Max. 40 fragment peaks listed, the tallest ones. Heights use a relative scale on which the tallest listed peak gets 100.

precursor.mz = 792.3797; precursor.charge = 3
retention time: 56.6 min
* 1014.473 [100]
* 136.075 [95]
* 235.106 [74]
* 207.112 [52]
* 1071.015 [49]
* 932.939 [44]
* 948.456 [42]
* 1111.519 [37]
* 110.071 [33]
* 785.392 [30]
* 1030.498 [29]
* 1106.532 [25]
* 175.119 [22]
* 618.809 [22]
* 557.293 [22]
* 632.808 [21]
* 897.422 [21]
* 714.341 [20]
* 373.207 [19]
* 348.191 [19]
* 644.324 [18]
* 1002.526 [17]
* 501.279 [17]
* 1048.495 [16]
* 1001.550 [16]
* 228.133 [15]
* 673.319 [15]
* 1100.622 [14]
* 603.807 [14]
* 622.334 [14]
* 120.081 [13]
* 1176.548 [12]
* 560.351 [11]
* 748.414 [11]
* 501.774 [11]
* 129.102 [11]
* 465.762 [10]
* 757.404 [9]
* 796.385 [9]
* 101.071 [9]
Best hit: YAIYAYREPHYYYQFTAR 99%
PTMs: none
Precursor mass error: +0.1 ppm
Source protein: Zona pellucida-binding protein 1 (ZPBP, Q9BS86)
Precursor neutral mass: 2374.117 Da
Order taken from the database: Y6-E8, P9-H10, Q14-A17
Matched peaks:
imm Q: 101.071
imm H: 110.071
imm F: 120.081
imm Y: 136.075
y1: 175.119
a2: 207.112
b2: 235.106
b3: 348.191
y5: 622.334
b10^2+: 632.808
y10^2+: 673.319
b11^2+: 714.341
y6: 785.392
y13^2+: 897.422
y14^2+: 932.939
y7: 948.456
y15^2+: 1014.473
b8: 1030.498
y16^2+: 1071.015
y17^2+: 1106.532
y8: 1111.519

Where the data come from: organism=Homo sapiens. The sample: material: ejaculated spermatozoa. The protease used was trypsin. Fragmentation was carried out by HCD.